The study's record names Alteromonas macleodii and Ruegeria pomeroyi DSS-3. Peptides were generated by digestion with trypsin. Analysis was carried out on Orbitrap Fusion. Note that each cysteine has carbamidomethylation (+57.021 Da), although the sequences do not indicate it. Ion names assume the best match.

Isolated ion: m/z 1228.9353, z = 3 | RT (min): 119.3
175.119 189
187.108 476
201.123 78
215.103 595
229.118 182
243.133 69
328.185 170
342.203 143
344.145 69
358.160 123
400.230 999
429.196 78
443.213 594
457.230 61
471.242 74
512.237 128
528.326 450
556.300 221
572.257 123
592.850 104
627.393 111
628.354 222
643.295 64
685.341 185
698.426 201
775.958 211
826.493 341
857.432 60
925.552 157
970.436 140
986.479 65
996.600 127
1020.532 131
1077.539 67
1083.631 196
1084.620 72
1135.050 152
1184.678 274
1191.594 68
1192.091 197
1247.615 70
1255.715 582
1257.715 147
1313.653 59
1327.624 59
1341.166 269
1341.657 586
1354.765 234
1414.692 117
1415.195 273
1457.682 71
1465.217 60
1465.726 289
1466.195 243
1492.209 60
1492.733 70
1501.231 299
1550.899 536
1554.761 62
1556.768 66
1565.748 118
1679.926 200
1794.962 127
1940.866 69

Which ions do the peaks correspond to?
175.119  y1
187.108  a2
201.123  internal ID-CO
215.103  b2
229.118  internal ID
243.133  internal LE
328.185  b3
342.203  internal IDL
344.145  internal LDD
358.160  internal DLE
400.230  y3
429.196  internal DLEA
443.213  b4
471.242  internal IDLE
528.326  y4
556.300  b5
592.850  y11++
627.393  y5
628.354  y12++
685.341  b6
698.426  y6
775.958  y15++
826.493  y7
857.432  b8
925.552  y8
986.479  b9-H2O
996.600  y9
1077.539  y20++
1083.631  y10
1135.050  y21++
1184.678  y11
1191.594  y22++
1255.715  y12
1341.166  y25++
1341.657  y25++ iso1
1354.765  y13
1414.692  y26++
1415.195  y26++ iso1
1465.217  y27++
1492.209  y28-NH3++
1550.899  y15
1556.768  y29-NH3++
1679.926  y16
1794.962  y17

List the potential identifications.
- DVIDLEATFGNQLDDEDDEPVVATSAVQAVKPQR | 99%

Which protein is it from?
RNA polymerase sigma factor RpoD (rpoD, Q5LSL7, Ruegeria pomeroyi), residues 179 to 212.

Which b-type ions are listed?
b2, b3, b4, b5, b6 and b8.